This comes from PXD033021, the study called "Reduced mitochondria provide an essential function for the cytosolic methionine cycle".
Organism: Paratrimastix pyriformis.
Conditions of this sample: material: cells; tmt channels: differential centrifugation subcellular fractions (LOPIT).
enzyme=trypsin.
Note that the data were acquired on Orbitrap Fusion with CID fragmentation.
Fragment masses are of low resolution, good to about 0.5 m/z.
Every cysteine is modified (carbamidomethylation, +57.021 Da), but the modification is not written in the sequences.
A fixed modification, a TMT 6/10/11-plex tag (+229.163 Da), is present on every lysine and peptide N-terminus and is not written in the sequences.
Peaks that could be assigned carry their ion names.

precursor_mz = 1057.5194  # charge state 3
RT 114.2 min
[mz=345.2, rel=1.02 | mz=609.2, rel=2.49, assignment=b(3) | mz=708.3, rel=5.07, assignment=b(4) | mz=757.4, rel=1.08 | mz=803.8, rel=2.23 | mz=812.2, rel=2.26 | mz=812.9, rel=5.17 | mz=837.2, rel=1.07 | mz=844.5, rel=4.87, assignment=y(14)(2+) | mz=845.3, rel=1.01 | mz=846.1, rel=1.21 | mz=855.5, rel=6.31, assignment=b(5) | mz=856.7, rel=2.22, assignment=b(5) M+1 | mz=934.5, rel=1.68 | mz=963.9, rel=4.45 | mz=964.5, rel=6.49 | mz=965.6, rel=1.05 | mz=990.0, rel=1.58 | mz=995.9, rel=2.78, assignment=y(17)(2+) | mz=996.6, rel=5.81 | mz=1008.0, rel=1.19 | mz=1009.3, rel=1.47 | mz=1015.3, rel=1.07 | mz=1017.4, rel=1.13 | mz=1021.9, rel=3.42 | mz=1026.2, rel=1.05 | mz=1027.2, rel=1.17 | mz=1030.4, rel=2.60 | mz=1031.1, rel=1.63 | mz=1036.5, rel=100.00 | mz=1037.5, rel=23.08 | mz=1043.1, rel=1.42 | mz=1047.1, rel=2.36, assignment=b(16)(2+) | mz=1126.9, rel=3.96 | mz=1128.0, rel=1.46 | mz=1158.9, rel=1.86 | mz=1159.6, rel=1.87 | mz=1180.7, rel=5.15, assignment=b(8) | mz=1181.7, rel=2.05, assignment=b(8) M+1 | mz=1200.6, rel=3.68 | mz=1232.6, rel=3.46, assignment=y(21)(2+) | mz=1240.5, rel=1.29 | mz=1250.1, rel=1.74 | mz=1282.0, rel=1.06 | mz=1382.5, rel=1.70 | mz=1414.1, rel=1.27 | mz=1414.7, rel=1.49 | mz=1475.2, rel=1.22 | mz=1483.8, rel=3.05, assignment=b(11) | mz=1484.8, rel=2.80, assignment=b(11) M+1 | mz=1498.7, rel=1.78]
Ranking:
  DTYVFPLDSTDQVRPEQIACGM(+15.99)VQR	0.90
Molecular formula: C133[13C]4H217N36[15N]O45S2 | Calculated mass: 3169.5375 Da | Protein: Vesicle-fusing ATPase (PAPYR_9960, A0ABQ8UCR1) | Position in protein: 488-512 | Neutral mass: 3169.536 Da | Order taken from the database: D1-Y3, P6-D8, S9-D11, Q12-E16, Q17-R25